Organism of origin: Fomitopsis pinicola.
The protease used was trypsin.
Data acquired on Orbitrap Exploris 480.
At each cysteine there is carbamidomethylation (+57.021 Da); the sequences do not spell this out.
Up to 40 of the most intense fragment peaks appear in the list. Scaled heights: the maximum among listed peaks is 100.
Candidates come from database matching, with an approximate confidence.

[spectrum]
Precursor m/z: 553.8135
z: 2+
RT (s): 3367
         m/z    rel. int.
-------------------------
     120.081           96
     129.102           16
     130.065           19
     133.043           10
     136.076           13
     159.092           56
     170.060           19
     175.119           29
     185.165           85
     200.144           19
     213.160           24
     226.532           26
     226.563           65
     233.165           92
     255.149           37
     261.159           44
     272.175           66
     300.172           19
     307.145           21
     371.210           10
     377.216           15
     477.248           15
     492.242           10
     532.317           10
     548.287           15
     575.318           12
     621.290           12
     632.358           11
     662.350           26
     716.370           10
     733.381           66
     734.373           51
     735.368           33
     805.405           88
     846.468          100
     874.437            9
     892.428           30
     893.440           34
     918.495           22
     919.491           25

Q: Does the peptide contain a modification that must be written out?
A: No, there is none to report.

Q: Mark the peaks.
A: 175.119 = y1, 575.318 = y5, 662.350 = y6, 733.381 = y7, 846.468 = y8, 261.159 = b2, 532.317 = b5, 716.370 = y7-NH3, 233.165 = a2, 120.081 = imm(F)

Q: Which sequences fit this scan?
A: FIIASGELTR
Confidence: secure
Not ruled out: none close
Probably co-isolated: WLALEDTTR/2 at m/z 552.79, with 300.172 = b2, 371.210 = b3, 377.216 = y3, 492.242 = y4, 734.373 = y6, 805.405 = y7, 918.495 = y8